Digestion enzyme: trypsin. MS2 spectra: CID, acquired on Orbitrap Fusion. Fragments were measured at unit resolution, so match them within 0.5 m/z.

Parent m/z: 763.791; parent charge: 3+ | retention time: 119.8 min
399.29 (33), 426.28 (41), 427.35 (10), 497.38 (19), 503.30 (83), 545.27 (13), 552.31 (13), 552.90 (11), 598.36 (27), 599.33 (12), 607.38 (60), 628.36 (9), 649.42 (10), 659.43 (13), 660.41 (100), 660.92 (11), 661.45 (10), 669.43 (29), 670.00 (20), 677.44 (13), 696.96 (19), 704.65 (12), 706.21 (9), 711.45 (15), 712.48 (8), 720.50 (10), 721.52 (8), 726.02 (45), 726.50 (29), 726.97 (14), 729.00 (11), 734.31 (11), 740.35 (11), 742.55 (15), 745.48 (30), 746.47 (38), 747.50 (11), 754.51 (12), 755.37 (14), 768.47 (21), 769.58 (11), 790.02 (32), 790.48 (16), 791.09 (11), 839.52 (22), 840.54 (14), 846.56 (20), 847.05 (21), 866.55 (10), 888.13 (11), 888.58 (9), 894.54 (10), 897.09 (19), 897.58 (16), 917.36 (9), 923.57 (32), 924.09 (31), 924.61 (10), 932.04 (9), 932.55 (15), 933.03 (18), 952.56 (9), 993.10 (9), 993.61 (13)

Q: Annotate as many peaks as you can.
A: y4+ 426.28, y4+ M+1 427.35, y5+ 497.38, y6+ 598.36, y6+ M+1 599.33, b7++ 669.43, y7+ 711.45, y7+ M+1 712.48, b8++ 726.02, y8+ 768.47, y8+ M+1 769.58, b10++ 790.02, y9+ 839.52, y9+ M+1 840.54, b11++ 846.56, b12++ 897.09, b13-H2O++ 923.57, b13++ 932.55, y10+ 952.56

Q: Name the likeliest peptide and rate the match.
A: [iTRAQ8plex]-AK[iTRAQ8plex]PVVSFIAGITAPPGR (prob. 99%)

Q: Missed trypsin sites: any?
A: The peptide contains none.